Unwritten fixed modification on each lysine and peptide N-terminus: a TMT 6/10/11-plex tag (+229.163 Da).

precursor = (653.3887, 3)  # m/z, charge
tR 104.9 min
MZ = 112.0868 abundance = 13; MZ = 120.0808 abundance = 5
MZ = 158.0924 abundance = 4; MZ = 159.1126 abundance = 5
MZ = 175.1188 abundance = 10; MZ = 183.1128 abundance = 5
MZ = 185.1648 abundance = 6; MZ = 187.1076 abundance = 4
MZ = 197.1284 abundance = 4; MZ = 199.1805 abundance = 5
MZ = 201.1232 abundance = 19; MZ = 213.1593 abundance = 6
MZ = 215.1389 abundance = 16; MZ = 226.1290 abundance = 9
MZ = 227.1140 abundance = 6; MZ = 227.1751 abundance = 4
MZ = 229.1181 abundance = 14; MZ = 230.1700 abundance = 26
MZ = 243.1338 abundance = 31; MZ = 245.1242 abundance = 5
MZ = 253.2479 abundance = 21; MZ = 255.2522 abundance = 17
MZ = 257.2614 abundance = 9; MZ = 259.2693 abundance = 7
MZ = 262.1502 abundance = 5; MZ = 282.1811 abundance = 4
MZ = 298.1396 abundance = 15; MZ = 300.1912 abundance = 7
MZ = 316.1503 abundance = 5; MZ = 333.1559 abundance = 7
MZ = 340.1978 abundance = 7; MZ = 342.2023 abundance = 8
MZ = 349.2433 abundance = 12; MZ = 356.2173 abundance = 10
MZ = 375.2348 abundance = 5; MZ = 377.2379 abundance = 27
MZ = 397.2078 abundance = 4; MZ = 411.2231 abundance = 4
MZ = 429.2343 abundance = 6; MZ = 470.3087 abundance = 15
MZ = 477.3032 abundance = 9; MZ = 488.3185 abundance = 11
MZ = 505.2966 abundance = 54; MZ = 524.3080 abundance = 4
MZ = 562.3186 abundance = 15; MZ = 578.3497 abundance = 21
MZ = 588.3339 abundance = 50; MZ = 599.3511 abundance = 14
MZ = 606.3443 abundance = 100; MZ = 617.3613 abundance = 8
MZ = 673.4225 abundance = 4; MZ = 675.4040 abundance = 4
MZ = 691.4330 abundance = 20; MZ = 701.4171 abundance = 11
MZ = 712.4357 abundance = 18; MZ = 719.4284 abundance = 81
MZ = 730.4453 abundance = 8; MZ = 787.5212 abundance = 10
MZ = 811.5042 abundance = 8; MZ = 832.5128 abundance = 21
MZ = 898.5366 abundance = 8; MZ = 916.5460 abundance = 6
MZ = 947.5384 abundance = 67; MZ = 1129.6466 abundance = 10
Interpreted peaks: none
Likeliest peptide: not identified
Measured neutral mass: 1957.144 Da

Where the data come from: Organism(s): Lathyrus oleraceus subsp. oleraceus. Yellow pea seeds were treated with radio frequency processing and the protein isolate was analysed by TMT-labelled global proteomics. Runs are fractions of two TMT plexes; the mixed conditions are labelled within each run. Recorded for this sample: material: seed protein isolate. Digestion of the proteins employed trypsin. Run on Q Exactive.